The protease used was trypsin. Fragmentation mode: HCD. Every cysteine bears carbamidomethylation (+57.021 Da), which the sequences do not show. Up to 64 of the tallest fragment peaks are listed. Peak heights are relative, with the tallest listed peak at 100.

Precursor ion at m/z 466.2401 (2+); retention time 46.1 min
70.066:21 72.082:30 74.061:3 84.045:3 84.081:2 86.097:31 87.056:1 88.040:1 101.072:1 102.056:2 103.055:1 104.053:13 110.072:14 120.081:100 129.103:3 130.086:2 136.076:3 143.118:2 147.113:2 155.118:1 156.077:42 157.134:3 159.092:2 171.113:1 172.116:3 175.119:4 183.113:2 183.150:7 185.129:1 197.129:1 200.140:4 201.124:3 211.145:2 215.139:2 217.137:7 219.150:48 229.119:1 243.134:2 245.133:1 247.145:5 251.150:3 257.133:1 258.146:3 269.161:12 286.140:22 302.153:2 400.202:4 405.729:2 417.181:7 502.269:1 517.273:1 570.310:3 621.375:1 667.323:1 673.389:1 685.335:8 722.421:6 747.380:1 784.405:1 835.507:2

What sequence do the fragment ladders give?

From precursor m/z 466.2401 and charge 2+, the neutral mass comes to 930.466 Da.

y series (read from the C-terminus; start 19.018, water plus a proton):
y1 156.077: +137.059 = H
y2 269.161: +113.084 = L/I
y3 400.202: +131.041 = M
y5 570.310: +170.108 = a gap consistent with A + V, or G + L/I
y6 685.335: +115.025 = D
y7 784.405: +99.070 = V
Mass difference, last y ion to MH+: 147.07 = F

Sequence with mass gaps: FVD<170.108>MLH. L = Leu or Ile.

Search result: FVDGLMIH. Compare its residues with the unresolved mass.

GL accounts for the 170.108 gap (calc. 170.106).
Whole peptide: calculated 930.463 Da, measured 930.466.

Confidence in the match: 99%
Annotation: imm. V (72.082), imm. L/I (86.097), imm. D (88.040), imm. M (104.053), imm. H (110.072), imm. F (120.081), GL-CO internal (143.118), y(1) (156.077), GL internal (171.113), LM-CO internal (217.137), a(2) (219.150), LM internal (245.133), b(2) (247.145), y(2)-H2O (251.150), y(2) (269.161), DGL internal (286.140), GLM internal (302.153), y(3) (400.202), DGLM internal (417.181), y(5) (570.310), y(6)-H2O (667.323), y(6) (685.335), y(7) (784.405)